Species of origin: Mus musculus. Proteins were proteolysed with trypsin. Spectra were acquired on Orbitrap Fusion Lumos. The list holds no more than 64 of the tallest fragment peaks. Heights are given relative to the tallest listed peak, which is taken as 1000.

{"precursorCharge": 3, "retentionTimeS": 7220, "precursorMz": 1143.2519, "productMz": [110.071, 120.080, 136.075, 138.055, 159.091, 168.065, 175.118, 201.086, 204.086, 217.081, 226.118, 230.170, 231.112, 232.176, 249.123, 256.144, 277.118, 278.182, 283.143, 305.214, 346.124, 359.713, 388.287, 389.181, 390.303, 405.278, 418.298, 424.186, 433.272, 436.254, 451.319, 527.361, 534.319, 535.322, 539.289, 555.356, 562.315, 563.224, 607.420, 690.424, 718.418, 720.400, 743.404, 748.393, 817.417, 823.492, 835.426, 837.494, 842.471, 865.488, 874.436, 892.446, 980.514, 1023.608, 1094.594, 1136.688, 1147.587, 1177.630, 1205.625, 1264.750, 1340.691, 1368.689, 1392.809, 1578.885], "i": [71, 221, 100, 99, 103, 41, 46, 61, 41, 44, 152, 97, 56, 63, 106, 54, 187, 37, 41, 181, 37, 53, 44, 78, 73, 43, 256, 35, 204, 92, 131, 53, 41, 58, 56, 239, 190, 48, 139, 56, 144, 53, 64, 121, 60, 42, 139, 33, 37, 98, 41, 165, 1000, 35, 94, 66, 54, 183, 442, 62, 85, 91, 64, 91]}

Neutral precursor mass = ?
Neutral mass = 3 × (m/z − 1.00728) = 3426.734 Da.

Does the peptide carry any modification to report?
Yes. To report: a TMTpro tag on the N-terminus and a TMTpro tag on K23.

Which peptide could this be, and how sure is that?
[TMTpro]-QEWSGPWSEISEEWQQLTVTDRK[TMTpro]
Estimated probability: 99%

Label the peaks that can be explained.
433.272	b1
562.315	b2
305.214	whole tag
892.446	b5
835.426	b4
607.420	y2
451.319	y1
748.393	b3
159.091	immonium W
1578.885	y10
1136.688	y7
1392.809	y9
1264.750	y8
817.417	b4-H2O
720.400	a3
405.278	a1
823.492	y4
534.319	a2
874.436	b5-H2O
346.124	internal-SEE
1023.608	y6

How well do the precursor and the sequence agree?
Expected m/z 1143.2520; deviation -0.1 ppm.